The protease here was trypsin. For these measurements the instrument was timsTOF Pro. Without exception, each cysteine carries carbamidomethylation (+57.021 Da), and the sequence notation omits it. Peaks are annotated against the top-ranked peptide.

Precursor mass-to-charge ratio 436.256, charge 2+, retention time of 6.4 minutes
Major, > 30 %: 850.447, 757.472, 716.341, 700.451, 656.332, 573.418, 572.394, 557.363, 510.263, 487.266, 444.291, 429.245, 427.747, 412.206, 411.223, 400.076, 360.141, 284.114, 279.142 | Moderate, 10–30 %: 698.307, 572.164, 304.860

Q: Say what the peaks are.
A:
- y4, 444.291
- y5 +K, 572.394
- y6 +Q, 700.451
- y7 +G, 757.472
- b5-NH3, 510.263
- p-NH3++, 427.747

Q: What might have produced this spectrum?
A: NGQKVVAR (prob. 0.90)

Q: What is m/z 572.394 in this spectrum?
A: The signal at m/z 572.394 is annotated y5: the last 5 residues (KVVAR), charge 1+.

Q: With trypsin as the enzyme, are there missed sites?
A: 1 missed, following K4.

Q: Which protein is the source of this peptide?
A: Large ribosomal subunit protein bL34 (rpmH, B8H1F0), residues 26 to 33.